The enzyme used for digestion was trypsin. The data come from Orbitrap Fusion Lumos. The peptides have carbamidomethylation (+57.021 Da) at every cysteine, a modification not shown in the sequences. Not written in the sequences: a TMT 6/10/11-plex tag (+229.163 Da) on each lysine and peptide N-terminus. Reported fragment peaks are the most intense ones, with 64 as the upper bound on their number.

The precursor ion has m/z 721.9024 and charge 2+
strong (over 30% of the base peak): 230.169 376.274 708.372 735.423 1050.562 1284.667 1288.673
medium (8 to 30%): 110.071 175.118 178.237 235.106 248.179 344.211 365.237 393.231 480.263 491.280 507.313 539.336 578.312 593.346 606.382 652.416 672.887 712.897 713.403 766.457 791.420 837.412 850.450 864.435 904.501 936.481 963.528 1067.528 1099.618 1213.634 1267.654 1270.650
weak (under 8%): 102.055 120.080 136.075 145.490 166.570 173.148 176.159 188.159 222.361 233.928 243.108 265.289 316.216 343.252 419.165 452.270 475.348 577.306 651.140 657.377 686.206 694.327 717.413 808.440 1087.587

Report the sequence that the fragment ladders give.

The neutral mass of the precursor (m/z 721.9024, 2+) is 1441.790 Da.

y series from the C-terminal end, starting value H2O + H+ (19.018):
y1 376.274: +357.256 = K(+229.16)
y2 507.313: +131.039 = M
y3 606.382: +99.069 = V
y4 735.423: +129.041 = E
y5 850.450: +115.027 = D
y6 963.528: +113.078 = L/I
y7 1050.562: +87.034 = S
Whole peptide (MH+) minus the last y ion: 392.24 = Y with the terminal +229.16

b series, read from the N-terminus, beginning at a proton (1.007):
b1 393.231: +392.224 = Y with the terminal +229.16
b2 480.263: +87.032 = S
b3 593.346: +113.083 = L/I
b4 708.372: +115.026 = D
b5 837.412: +129.040 = E
b6 936.481: +99.069 = V
b7 1067.528: +131.047 = M
Going from the last b ion to the whole peptide (MH+ minus water): 357.26 = K(+229.16)

The peptide matched here is YSLDEVMK; its mass is calculated as 1441.789 Da. The mass differences alone cannot distinguish L from I.

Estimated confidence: secure, 99%
Peak labels: 230.169 [cleaved tag]; 376.274 [y1]; 708.372 [b4]; 735.423 [y4]; 1050.562 [y7]; 837.412 [b5]; 507.313 [y2]; 393.231 [b1]; 936.481 [b6]; 606.382 [y3]; 480.263 [b2]; 850.450 [y5]; 1067.528 [b7]; 713.403 [prec-H2O++ isotope]; 712.897 [prec-H2O++]; 365.237 [a1]; 963.528 [y6]; 593.346 [b3]; 717.413 [y4-H2O]; 452.270 [a2]; 136.075 [Imm-Y]; 102.055 [Imm-E]